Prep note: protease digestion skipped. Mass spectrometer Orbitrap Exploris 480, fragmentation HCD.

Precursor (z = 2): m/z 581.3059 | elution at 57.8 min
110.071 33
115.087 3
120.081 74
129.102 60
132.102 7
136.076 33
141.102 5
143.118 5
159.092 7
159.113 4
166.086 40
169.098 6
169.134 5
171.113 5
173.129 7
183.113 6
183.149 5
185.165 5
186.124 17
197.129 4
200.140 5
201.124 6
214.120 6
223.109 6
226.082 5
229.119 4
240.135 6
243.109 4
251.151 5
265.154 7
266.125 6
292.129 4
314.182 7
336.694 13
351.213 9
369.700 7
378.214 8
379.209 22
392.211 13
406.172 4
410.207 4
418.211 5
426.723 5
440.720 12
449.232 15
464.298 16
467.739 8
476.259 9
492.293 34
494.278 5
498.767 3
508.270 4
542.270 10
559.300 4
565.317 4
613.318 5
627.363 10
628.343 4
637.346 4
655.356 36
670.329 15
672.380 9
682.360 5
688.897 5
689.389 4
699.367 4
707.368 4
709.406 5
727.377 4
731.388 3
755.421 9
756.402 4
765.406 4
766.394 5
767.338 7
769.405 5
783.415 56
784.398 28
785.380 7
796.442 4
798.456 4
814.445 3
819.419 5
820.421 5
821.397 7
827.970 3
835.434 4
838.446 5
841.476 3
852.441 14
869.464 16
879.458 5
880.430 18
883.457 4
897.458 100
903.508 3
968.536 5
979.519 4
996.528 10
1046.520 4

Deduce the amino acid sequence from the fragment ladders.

Neutral precursor mass: 1160.597 Da, from m/z 581.3059 at charge 2+.

b series, N-terminal residue first, counted from a proton (1.007):
b2 171.113: +170.106 = tentatively A + V, or G + L/I, order unknown
b4 379.209: +208.096 = tentatively A + H, order unknown
b5 492.293: +113.084 = L/I
b6 655.356: +163.063 = Y
b7 783.415: +128.059 = Q
b8 897.458: +114.043 = N
b9 996.528: +99.070 = V
(MH+ - H2O) less the final b ion: 147.07 = F

Sequence with mass gaps: [gap 170.106][gap 208.096]LYQNVF. L stands for leucine or isoleucine, which have the same mass.

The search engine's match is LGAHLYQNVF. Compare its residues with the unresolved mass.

LG accounts for the 170.106 gap (calc. 170.106).
AH accounts for the 208.096 gap (calc. 208.096).
Calculated mass 1160.598 Da; observed 1160.597 Da.

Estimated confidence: 0.99
Fragment matches: {"897.458": "b8", "120.081": "imm F", "783.415": "b7", "166.086": "y1", "655.356": "b6", "492.293": "b5", "136.076": "imm Y", "110.071": "imm H", "379.209": "b4", "880.430": "b8-NH3", "186.124": "int NV-CO", "869.464": "a8", "464.298": "a5", "449.232": "b8++", "392.211": "b7++", "440.720": "b8-NH3++", "627.363": "a6", "996.528": "b9", "542.270": "int HLYQ", "755.421": "a7", "351.213": "a4", "265.154": "y2", "266.125": "int GAH", "214.120": "int NV", "171.113": "b2", "143.118": "a2", "766.394": "b7-NH3", "968.536": "a9", "251.151": "int HL", "765.406": "b7-H2O", "243.109": "int QN", "637.346": "b6-H2O", "292.129": "int YQ", "406.172": "int YQN", "498.767": "b9++"}